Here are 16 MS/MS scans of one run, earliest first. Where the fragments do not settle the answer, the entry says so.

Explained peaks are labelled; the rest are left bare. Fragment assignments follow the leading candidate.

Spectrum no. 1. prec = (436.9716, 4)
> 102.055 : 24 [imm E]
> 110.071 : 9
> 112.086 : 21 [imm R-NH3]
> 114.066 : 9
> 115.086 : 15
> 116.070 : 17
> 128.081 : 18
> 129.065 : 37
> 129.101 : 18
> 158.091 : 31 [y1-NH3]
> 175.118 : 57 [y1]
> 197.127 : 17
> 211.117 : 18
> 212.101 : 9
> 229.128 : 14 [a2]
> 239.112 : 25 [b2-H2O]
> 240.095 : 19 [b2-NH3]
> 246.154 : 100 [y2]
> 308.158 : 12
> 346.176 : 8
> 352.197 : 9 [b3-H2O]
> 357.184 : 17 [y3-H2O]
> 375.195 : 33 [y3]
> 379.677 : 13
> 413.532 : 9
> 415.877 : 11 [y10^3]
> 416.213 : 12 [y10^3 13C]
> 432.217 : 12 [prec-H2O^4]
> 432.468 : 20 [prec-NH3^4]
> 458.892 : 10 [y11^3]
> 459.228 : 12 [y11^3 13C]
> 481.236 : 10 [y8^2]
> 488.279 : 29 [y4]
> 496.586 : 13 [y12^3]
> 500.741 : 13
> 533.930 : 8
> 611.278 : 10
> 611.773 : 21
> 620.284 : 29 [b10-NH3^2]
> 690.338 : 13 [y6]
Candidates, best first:
1. QQIEQRRDSDLEAR picked at isotope +1 - almost certain
Monoisotopic mass: 1742.8660 Da
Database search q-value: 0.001
Taxon: Streptomyces coelicolor

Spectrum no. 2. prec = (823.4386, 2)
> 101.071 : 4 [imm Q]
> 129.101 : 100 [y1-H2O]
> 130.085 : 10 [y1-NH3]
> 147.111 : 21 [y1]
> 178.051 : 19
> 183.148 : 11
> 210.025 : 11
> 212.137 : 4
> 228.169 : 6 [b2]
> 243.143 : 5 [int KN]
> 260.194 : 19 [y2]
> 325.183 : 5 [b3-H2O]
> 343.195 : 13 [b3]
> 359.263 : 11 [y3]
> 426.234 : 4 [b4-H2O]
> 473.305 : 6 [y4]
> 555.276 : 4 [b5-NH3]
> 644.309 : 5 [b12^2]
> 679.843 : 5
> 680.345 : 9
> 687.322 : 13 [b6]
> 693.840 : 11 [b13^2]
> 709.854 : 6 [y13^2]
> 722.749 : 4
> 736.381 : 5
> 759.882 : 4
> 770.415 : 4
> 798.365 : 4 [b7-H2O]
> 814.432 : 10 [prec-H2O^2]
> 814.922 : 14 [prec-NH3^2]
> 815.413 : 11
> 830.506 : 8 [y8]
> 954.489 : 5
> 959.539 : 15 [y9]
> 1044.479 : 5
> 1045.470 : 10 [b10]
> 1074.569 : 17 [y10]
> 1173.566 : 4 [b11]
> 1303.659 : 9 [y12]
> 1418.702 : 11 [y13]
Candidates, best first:
1. KVDTQN(+0.98)EAGTKNVIK - almost certain
Monoisotopic mass: 1644.8683 Da
Precursor error: -3.4 ppm
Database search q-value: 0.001
Taxon: Streptomyces coelicolor

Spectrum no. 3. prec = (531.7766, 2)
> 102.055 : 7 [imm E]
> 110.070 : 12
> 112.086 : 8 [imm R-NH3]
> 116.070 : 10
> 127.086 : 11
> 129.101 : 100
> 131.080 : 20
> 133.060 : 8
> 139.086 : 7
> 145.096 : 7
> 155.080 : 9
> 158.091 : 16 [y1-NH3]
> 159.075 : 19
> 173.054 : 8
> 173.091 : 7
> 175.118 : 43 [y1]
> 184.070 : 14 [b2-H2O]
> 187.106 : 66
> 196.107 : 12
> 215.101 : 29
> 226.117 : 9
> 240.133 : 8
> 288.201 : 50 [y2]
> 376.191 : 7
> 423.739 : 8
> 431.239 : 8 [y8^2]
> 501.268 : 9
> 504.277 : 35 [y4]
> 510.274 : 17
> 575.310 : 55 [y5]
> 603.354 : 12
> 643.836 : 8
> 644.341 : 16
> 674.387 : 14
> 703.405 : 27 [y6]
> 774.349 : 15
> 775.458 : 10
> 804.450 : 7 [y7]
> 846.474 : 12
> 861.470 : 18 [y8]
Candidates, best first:
1. (+43.01)-SAGTKASELR - highly likely
Monoisotopic mass: 1061.5465 Da
Precursor error: -7.4 ppm
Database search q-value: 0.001
Taxon: Streptomyces coelicolor

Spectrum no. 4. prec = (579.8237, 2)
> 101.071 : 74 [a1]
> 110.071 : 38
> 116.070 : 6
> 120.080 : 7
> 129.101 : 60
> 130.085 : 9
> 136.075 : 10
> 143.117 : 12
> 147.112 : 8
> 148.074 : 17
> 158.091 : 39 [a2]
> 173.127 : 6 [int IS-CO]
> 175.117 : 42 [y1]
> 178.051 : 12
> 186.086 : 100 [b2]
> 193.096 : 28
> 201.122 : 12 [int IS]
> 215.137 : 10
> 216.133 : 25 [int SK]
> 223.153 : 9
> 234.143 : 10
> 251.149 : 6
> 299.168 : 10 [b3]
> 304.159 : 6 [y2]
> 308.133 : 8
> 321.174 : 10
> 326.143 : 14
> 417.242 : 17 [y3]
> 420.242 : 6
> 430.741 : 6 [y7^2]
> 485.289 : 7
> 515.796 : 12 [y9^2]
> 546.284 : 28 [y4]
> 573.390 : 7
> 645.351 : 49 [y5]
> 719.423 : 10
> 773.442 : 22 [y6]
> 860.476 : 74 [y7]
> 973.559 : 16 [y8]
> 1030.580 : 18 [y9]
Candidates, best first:
1. (+57.02)-AGISKVEIER - highly likely
Monoisotopic mass: 1157.6404 Da
Precursor error: -6.5 ppm
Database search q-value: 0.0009
Taxon: Streptomyces coelicolor

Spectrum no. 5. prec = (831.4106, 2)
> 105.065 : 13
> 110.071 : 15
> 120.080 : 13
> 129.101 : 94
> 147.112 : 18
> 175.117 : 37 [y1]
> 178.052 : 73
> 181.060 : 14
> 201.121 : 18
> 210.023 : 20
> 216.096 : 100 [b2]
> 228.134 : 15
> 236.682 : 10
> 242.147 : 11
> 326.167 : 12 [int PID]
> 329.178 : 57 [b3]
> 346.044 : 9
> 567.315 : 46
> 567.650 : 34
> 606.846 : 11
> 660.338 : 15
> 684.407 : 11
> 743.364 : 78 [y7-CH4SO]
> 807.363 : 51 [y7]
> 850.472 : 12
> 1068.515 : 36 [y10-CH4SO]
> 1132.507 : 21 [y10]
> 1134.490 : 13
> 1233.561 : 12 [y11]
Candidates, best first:
1. SQLVTPIDPSSVM(+15.99)DR picked at isotope +1 - highly likely
Monoisotopic mass: 1659.8138 Da
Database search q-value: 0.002
Taxon: Streptomyces coelicolor

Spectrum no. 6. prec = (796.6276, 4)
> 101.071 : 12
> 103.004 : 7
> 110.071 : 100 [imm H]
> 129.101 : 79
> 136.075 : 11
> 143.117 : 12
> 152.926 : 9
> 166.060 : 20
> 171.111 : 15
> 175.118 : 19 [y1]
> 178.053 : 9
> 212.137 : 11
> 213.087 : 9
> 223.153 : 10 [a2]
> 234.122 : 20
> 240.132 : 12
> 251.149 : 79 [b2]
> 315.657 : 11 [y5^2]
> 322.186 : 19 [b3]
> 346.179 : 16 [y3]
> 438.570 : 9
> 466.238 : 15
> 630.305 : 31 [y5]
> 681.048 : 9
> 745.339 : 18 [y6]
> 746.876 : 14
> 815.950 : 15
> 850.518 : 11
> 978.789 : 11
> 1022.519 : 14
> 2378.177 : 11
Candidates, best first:
1. LHAGETETVGESGREIVVETDDIDHFGNR picked at isotope +1 - about even

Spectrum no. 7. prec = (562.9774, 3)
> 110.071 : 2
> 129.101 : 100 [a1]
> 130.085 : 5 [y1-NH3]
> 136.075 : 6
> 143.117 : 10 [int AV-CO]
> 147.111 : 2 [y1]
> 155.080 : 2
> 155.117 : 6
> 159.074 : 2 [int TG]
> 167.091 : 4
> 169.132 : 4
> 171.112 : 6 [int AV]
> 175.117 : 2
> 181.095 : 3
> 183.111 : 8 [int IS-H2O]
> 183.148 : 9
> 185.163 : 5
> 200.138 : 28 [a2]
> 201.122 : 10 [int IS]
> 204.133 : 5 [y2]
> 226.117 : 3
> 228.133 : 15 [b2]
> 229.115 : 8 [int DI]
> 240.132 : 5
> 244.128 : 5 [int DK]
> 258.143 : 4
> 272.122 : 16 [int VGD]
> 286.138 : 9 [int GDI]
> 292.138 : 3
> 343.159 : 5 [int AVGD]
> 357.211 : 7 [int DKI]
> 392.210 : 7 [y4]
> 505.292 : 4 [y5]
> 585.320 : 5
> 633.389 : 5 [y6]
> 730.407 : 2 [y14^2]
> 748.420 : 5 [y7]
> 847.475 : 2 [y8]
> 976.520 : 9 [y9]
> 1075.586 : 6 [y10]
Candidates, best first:
1. (+57.02)-VAVGDIVEVDKISTGK - more likely than not

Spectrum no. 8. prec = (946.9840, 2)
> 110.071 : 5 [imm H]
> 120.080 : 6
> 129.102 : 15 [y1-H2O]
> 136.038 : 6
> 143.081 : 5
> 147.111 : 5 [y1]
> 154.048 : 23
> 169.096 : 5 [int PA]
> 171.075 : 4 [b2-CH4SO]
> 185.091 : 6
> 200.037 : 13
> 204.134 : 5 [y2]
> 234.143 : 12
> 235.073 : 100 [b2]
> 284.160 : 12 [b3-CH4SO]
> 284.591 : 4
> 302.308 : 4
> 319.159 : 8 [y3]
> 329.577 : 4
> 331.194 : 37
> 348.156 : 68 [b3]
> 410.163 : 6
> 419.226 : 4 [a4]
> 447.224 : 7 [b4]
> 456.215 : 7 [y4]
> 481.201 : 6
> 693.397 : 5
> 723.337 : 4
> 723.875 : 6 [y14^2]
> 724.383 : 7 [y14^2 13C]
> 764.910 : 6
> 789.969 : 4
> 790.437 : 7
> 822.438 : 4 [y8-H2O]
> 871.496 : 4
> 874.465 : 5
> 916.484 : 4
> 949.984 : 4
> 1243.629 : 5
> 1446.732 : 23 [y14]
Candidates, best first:
1. SM(+15.99)IVPAMLGHTIAVHN(+0.98)GK - highly likely
Monoisotopic mass: 1891.9648 Da
Precursor error: -6.0 ppm
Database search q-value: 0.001
Taxon: Streptomyces coelicolor

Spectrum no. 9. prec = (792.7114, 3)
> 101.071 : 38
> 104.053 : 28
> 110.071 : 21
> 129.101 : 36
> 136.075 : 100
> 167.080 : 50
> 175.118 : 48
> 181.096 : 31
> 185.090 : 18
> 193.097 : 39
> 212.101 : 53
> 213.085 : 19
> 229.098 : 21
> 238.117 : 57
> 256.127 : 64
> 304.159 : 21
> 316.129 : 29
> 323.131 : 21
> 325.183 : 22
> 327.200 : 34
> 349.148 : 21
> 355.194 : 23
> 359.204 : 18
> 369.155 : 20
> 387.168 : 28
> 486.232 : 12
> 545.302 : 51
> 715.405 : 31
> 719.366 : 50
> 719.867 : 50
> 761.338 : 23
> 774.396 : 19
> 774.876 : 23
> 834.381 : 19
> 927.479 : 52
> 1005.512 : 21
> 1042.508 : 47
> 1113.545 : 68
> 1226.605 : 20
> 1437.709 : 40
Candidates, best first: unidentified

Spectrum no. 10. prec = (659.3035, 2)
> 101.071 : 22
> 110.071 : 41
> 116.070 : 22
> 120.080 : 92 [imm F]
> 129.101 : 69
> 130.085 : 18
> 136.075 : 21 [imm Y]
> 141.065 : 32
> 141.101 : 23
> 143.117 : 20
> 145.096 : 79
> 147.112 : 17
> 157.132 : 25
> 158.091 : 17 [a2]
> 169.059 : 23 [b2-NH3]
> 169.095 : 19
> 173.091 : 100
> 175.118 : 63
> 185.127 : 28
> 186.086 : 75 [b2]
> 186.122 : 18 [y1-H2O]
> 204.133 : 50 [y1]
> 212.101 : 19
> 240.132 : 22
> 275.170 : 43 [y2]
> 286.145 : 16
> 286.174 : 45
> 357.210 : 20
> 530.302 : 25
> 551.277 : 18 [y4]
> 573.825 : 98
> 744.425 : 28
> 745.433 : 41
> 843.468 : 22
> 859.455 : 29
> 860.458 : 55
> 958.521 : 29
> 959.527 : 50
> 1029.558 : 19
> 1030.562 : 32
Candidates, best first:
1. ANVDYGFFEAK(+57.02) - less likely
2. ANVDYGFFE(+57.02)AK - less likely

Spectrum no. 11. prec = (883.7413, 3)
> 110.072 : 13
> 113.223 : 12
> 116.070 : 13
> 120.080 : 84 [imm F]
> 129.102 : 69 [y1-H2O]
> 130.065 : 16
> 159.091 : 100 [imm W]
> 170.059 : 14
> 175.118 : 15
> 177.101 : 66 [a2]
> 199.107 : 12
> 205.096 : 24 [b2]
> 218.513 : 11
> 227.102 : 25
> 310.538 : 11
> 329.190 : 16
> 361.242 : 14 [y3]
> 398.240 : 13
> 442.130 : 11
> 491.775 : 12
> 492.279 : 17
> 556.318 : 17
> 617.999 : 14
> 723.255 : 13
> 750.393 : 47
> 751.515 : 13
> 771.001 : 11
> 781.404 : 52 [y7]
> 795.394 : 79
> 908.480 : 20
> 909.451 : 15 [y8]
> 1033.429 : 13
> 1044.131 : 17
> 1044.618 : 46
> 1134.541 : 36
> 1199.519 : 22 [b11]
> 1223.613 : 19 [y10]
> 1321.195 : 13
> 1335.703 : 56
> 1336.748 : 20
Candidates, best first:
1. GFEPPAREEGEPEWQQGDTFTLK picked at isotope +1 - highly likely
Monoisotopic mass: 2647.2191 Da
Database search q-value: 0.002
Taxon: Streptomyces coelicolor

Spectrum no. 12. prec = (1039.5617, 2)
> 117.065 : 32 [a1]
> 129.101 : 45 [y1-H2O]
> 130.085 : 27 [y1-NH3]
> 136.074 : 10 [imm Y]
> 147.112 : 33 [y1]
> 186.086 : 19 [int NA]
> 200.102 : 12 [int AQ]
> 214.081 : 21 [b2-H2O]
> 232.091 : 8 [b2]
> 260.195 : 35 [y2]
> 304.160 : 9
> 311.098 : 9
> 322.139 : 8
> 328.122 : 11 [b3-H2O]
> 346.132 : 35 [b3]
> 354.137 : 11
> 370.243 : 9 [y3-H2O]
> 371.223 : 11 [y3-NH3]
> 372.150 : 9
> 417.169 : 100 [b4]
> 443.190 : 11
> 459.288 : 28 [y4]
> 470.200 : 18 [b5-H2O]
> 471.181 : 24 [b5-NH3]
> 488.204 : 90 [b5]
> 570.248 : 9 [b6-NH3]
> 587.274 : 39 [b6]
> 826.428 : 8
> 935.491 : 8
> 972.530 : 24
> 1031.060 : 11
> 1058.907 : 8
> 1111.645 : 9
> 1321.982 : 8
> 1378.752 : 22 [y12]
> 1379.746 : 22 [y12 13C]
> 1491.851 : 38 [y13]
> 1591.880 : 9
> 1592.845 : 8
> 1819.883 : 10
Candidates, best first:
1. (+57.02)-SSNAAVLTEYRGLTVAQLK - more likely than not

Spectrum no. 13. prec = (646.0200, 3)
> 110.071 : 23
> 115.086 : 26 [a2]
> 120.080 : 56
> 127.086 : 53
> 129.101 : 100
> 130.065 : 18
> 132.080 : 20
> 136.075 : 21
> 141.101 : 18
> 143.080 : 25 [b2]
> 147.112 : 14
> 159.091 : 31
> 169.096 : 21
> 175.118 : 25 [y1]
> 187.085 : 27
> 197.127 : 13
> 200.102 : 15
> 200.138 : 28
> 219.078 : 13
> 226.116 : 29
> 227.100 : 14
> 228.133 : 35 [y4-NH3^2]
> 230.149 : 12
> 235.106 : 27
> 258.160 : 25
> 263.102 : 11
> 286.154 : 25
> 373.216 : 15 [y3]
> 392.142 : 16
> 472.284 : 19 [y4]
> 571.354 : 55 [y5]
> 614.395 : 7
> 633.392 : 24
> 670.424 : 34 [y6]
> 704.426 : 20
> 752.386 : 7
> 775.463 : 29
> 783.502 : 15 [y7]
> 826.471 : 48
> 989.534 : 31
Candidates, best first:
1. AAPESLTDAPQALVVVPTR picked at isotope +1 - highly likely
Monoisotopic mass: 1934.0473 Da
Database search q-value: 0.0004
Taxon: Streptomyces coelicolor

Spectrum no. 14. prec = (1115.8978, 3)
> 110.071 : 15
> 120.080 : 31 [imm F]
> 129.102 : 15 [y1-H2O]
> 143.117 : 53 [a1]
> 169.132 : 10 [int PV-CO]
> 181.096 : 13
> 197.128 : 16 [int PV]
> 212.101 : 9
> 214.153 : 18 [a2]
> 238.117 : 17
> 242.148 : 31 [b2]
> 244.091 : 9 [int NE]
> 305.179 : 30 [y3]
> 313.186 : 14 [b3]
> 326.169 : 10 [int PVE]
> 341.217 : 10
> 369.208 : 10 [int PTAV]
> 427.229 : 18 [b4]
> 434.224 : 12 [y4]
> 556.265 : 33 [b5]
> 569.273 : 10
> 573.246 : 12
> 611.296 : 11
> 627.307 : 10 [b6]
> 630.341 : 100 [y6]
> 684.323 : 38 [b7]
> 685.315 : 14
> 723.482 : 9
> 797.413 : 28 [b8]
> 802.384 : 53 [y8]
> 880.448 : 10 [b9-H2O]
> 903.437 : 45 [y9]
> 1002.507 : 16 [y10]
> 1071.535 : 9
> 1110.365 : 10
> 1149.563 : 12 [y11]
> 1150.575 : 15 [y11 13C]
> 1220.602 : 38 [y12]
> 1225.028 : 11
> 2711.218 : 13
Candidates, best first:
1. (+57.02)-IAANEAGITLDDQLFAGPTAVAFVTGDPVESAK - about even

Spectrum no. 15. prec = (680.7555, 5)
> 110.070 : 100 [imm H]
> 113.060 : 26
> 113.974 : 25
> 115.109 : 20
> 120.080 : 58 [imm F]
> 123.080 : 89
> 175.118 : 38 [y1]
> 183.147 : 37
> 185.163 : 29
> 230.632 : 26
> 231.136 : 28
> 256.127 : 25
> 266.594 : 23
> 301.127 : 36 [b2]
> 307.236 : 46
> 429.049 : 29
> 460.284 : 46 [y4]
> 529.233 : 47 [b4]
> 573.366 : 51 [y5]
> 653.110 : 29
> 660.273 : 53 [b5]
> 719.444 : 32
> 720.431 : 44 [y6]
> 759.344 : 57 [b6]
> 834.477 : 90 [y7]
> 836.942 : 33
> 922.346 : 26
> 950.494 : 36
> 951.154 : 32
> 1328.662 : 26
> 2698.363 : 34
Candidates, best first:
1. HYEVMVILDPDLEERSVSPLIENFLSVVR picked at isotope +1 - highly likely
Monoisotopic mass: 3397.7592 Da
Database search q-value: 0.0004
Taxon: Streptomyces coelicolor

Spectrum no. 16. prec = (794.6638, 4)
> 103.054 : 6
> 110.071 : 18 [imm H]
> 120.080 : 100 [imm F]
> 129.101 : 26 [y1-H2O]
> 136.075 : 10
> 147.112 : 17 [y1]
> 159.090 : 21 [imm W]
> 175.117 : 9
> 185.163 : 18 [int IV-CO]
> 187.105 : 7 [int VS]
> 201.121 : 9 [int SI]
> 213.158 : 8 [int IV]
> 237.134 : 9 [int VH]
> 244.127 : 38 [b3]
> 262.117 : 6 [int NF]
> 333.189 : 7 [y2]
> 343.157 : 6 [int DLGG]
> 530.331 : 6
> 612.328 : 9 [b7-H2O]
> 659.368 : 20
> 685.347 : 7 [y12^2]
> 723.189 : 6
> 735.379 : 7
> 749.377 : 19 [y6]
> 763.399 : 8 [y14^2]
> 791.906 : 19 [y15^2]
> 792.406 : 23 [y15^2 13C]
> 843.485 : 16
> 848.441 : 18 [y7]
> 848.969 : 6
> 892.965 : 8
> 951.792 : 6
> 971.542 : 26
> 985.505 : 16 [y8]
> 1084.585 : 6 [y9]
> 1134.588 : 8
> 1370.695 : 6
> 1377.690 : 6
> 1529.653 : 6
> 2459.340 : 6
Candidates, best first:
1. SGVVSSIVNFGAFVDLGGVDGLVHVSELSWK picked at isotope +1 - highly likely
Monoisotopic mass: 3173.6397 Da
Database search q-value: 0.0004
Taxon: Streptomyces coelicolor

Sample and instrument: This one is from Streptomyces coelicolor A3(2). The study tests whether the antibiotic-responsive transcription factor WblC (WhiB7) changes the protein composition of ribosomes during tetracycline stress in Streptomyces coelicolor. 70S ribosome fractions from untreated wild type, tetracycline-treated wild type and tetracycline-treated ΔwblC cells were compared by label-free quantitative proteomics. YEME cultures treated with 0.25 µg/ml tetracycline for 2 h; 70S ribosomes purified by sucrose gradient, urea denatured, reduced, alkylated, trypsin digested, C18 cleaned; nanoLC C18 100 min gradient, Q Exactive HCD, label-free quantification in MaxQuant. Sample details: strain: A3(2); material: 70S ribosome fraction; genotype: wblC deletion mutant; treatment: tetracycline; dose: 0.25 µg/ml; time: 2 h. Digestion was done with trypsin. How were the spectra acquired? On Q Exactive, using HCD.